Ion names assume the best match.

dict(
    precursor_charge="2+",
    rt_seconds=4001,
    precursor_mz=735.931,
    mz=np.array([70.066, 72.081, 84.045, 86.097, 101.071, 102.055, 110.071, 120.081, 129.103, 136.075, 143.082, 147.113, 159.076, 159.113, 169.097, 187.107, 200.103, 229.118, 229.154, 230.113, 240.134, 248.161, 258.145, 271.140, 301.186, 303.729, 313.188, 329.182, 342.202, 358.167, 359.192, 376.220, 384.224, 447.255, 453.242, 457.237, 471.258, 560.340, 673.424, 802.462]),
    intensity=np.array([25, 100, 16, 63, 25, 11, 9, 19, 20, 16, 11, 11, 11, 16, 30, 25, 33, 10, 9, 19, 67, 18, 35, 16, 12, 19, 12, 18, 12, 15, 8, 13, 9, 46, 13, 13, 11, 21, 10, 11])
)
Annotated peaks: 147.11 (y1) | 248.16 (y2) | 376.22 (y3) | 447.26 (y4) | 560.34 (y5) | 673.42 (y6) | 802.46 (y7) | 187.11 (b2) | 258.15 (b3) | 329.18 (b4) | 457.24 (b5) | 129.10 (y1-H2O) | 359.19 (y3-NH3) | 169.10 (b2-H2O) | 240.13 (b3-H2O) | 159.11 (a2) | 301.19 (a4) | 143.08 (internal-AA) | 159.08 (internal-SA) | 200.10 (internal-AQ) | 229.12 (internal-VE) | 230.11 (internal-QT) | 271.14 (internal-AAQ) | 313.19 (internal-AQL) | 342.20 (internal-LVE) | 384.22 (internal-AAQL) | 72.08 (Imm-V) | 84.05 (Imm-E-H2O) | 86.10 (Imm-L/I) | 101.07 (Imm-Q) | 102.06 (Imm-E)
Proposed peptides:
1. VSAAQLVEIIAQTK 0.99
Chemical formula: C65H115N17O21
Cleavages seen: 11 of 13
Protein: Beta sliding clamp (dnaN, A0A3F3HG34)
Residues: 135-148

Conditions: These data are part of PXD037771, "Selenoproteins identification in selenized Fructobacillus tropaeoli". The sample was taken from Fructobacillus tropaeoli. Conditions of this sample: strain: CRL 2034; material: cell-free extract; medium: MRSf; time: 24 h growth; extract: size-exclusion chromatography selenium peak fraction, trypsin digest. Protease used: trypsin. Peptides were fragmented with HCD and the spectra were recorded on Q Exactive HF.